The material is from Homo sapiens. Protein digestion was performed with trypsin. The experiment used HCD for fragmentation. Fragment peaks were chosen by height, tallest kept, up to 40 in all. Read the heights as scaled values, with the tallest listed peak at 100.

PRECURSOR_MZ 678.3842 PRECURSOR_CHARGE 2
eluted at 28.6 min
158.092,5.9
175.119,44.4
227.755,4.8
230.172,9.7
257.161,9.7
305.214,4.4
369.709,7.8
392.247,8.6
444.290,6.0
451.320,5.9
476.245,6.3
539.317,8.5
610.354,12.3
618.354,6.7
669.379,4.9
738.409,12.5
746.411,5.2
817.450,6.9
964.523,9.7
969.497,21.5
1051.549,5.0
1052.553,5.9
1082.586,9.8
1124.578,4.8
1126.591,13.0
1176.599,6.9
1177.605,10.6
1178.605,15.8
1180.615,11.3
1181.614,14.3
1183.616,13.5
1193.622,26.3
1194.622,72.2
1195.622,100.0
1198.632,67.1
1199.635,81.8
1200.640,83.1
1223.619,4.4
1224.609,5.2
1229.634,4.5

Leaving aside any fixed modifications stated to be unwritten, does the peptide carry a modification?
Yes, the peptide is modified: a TMTpro tag on the N-terminus.

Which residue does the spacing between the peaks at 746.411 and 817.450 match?
The peaks are 71.039 apart, matching alanine (A) with residue mass 71.037.

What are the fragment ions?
{"y1 +R": 175.12, "y4 +GLV": 444.29, "y6 +SS": 618.35, "y7 +Q": 746.41, "y8 +A": 817.45, "y9 +F": 964.52, "b1 +[TMTpro]-S": 392.25, "b2 +F": 539.32, "b3 +A": 610.35, "b4 +Q": 738.41, "b7 +SSG": 969.50, "b8 +L": 1082.59, "y1-NH3": 158.09, "y2-NH3": 257.16, "parent-H2O++": 669.38, "cleaved tag": 305.21}

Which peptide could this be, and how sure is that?
[TMTpro]-SFAQSSGLVR
Confidence: secure, 99%

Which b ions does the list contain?
b1, b2, b3, b4, b7 and b8.

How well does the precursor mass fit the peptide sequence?
By calculation the m/z is 678.3838, which means an error of +0.7 ppm.

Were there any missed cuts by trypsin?
No site was missed.